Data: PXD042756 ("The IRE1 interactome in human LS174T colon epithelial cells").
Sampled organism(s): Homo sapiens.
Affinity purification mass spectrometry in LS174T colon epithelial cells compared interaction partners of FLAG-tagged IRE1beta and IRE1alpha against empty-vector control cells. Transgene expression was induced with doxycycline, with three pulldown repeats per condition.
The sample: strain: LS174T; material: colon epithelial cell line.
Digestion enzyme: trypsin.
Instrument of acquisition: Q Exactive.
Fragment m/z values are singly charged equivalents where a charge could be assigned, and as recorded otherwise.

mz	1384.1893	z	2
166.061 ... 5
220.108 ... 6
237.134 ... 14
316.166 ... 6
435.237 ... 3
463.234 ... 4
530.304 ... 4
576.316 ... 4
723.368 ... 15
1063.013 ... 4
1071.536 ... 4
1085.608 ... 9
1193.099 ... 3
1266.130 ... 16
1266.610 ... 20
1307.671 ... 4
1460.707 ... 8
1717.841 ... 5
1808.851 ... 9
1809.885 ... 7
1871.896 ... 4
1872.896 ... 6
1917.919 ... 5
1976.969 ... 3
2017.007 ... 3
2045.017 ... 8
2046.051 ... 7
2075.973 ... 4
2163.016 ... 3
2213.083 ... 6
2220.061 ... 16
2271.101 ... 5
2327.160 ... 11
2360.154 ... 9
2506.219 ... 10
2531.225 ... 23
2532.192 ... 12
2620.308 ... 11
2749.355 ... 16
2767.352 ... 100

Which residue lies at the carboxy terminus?
E, that is, glutamate.

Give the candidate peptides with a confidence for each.
VHPTLGSGTAETRPPENTQAPAFFLE, confident

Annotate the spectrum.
{"b2": 237.134, "internal PAF": 316.166, "b4": 435.237, "internal PAFF": 463.234, "b5-H2O": 530.304, "internal PAFFL": 576.316, "y6": 723.368, "b21-NH3(2+)": 1063.013, "b21(2+)": 1071.536, "y24(2+)": 1266.130, "y11": 1266.610, "b13": 1307.671, "y13": 1460.707, "y15": 1717.841, "y17": 1917.919, "a20": 2017.007, "b20": 2045.017, "y19": 2075.973, "y20": 2163.016, "b22": 2213.083, "y21": 2220.061, "b23": 2360.154, "y24": 2531.225, "b25": 2620.308, "precursor": 2767.352}

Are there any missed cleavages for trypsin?
Zero.

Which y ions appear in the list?
y6, y11, y13, y15, y17, y19, y20, y21 and y24.